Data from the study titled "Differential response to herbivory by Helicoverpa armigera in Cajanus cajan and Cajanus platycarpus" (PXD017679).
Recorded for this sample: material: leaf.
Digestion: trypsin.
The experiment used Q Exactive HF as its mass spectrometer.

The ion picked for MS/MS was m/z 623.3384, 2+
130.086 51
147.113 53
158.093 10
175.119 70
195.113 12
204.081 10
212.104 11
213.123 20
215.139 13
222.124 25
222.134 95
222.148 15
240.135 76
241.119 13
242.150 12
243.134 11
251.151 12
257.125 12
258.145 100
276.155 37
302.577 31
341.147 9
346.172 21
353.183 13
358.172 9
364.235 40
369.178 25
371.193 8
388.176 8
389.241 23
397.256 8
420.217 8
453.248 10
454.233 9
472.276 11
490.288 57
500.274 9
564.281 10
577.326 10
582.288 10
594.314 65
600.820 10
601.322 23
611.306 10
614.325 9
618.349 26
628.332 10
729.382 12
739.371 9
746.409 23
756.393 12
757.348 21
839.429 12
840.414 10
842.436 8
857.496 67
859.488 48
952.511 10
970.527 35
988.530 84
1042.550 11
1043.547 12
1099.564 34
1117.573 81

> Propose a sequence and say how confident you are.
KEELQQTIEK
Estimated confidence: almost certain
Could also be: none

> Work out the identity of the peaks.
* 130.09 = y1-NH3
* 147.11 = y1
* 215.14 = TI internal
* 240.14 = b2-H2O
* 241.12 = b2-NH3
* 242.15 = LQ internal
* 243.13 = EL internal
* 257.13 = QQ internal
* 258.15 = b2
* 276.16 = y2
* 353.18 = ELQ-H2O internal
* 358.17 = QQT internal
* 369.18 = b3-H2O
* 371.19 = ELQ internal
* 389.24 = y3
* 420.22 = b7-H2O++
* 472.28 = y4-H2O
* 490.29 = y4
* 500.27 = b4
* 601.32 = y5-NH3
* 611.31 = b5-NH3
* 614.33 = parent-H2O++
* 618.35 = y5
* 628.33 = b5
* 729.38 = y6-NH3
* 739.37 = b6-NH3
* 746.41 = y6
* 756.39 = b6
* 839.43 = b7-H2O
* 840.41 = b7-NH3
* 859.49 = y7
* 952.51 = b8-H2O
* 970.53 = b8
* 988.53 = y8
* 1099.56 = b9
* 1117.57 = y9

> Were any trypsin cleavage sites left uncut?
1, on the C-terminal side of K1.

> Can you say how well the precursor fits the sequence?
From the calculated m/z, 623.3379, an error of +0.8 ppm follows.